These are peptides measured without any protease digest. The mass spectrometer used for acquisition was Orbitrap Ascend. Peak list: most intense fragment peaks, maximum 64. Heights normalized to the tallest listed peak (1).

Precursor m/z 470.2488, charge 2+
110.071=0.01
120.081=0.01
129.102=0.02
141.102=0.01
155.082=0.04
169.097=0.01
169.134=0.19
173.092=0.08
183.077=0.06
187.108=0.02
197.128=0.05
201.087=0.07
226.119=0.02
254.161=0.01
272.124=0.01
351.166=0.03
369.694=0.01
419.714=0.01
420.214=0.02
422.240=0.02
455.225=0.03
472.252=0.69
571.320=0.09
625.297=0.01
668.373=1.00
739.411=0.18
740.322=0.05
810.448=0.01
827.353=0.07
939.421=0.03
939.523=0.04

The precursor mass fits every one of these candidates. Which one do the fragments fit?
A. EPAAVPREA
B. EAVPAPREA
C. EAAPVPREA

C fits best.

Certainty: 0.99
Explained peaks:
141.10 internal AP-CO
169.10 internal AP
169.13 internal PV-CO
173.09 a2
183.08 b2-H2O
197.13 internal PV
201.09 b2
254.16 internal PR
272.12 b3
351.17 b4-H2O
455.23 y4-NH3
472.25 y4
571.32 y5
668.37 y6
739.41 y7
810.45 y8